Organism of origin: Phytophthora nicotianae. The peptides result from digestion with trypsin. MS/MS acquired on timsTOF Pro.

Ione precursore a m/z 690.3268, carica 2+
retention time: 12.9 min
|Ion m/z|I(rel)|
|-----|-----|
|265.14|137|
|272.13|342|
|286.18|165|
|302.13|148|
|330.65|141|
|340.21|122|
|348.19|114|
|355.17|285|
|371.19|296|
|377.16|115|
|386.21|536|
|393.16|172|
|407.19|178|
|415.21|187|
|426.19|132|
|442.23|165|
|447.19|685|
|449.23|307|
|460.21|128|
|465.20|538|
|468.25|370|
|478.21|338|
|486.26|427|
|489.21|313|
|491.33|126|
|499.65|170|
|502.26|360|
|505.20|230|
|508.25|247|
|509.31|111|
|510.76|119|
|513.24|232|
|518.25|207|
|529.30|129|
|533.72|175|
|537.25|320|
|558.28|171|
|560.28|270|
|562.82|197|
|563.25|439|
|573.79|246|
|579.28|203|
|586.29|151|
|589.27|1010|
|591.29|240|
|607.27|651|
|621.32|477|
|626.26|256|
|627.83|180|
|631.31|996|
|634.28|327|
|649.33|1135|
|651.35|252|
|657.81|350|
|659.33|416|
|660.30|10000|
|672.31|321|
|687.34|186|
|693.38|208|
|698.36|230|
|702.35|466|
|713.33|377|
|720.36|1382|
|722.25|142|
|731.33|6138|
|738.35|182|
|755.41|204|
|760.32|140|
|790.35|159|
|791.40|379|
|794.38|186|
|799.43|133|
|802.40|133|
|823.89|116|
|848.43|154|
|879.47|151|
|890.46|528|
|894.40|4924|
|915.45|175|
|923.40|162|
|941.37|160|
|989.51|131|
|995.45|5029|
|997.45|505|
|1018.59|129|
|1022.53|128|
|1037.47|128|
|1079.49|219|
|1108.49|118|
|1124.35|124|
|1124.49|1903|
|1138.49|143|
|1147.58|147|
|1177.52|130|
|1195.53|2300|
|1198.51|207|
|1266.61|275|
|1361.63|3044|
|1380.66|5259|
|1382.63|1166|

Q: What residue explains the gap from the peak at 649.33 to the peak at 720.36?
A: The gap amounts to 71.03; the matching residue is alanine (A) at residue mass 71.04.

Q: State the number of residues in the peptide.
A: Its length is 13 residues.

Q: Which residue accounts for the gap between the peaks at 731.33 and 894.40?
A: The gap equals 163.07 and corresponds to tyrosine (Y), which has a residue mass of 163.06.

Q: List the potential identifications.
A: IAAETYAPGSEDR 99%

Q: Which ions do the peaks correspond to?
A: 330.65: y6++; 468.25: b5-H2O; 486.26: b5; 563.25: y5; 589.27: y11-H2O++; 631.31: b6-H2O; 649.33: b6; 660.30: y6; 702.35: b7-H2O; 713.33: y7-H2O; 720.36: b7; 731.33: y7; 894.40: y8; 995.45: y9; 1124.49: y10; 1177.52: y11-H2O; 1195.53: y11

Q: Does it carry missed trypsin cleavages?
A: No site was missed.